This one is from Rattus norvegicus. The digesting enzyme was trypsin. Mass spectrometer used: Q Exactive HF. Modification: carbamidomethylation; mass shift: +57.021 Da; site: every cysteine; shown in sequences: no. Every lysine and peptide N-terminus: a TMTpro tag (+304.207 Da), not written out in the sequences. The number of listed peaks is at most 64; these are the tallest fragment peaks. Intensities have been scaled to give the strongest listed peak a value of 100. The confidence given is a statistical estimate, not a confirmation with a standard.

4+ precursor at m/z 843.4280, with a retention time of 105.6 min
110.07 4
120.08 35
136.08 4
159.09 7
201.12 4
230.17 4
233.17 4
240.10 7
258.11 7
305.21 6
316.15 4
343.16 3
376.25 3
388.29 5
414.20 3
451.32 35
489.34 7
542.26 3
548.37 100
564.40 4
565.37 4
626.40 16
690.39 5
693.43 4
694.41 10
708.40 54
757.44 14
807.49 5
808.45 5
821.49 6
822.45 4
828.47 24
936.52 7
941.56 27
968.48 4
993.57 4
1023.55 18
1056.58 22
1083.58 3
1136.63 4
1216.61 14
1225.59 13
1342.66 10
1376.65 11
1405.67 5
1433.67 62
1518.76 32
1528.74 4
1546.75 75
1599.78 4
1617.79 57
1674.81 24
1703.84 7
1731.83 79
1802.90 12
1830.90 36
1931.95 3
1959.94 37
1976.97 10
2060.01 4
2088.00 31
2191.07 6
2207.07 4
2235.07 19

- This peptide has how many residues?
  A total of 25 residues.

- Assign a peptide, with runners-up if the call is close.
  * AIHMALN(deam)CCGIAGGVEQFISDICPK, probability 99%

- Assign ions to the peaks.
  m/z 110.07: imm. H
m/z 120.08: imm. F
m/z 201.12: int IS
m/z 240.10: int EQ-H2O
m/z 258.11: int EQ
m/z 305.21: whole tag
m/z 316.15: int ISD
m/z 343.16: int GGVE
m/z 376.25: b1
m/z 414.20: int GVEQ
m/z 451.32: y1
m/z 489.34: b2
m/z 548.37: y2
m/z 626.40: b3
m/z 690.39: y3-H2O
m/z 708.40: y3
m/z 757.44: b4
m/z 821.49: y4
m/z 828.47: b5
m/z 936.52: y5
m/z 941.56: b6
m/z 1023.55: y6
m/z 1056.58: b7
m/z 1136.63: y7
m/z 1216.61: b8
m/z 1376.65: b9
m/z 1405.67: a10
m/z 1433.67: b10
m/z 1518.76: a11
m/z 1528.74: b11-H2O
m/z 1546.75: b11
m/z 1599.78: b12-H2O
m/z 1617.79: b12
m/z 1674.81: b13
m/z 1703.84: a14
m/z 1731.83: b14
m/z 1802.90: a15
m/z 1830.90: b15
m/z 1931.95: a16
m/z 1959.94: b16
m/z 2060.01: a17
m/z 2088.00: b17
m/z 2207.07: a18
m/z 2235.07: b18

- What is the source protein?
  CD9 antigen (Cd9, P40241), residues 143 to 167; it is shared, with other genes numbering 1.

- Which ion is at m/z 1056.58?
  The signal at m/z 1056.58 corresponds to b7, namely the first 7 residues (AIHMALN), charge 1+.

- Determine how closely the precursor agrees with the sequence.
  Against the calculated m/z of 843.4282, the error is -0.3 ppm.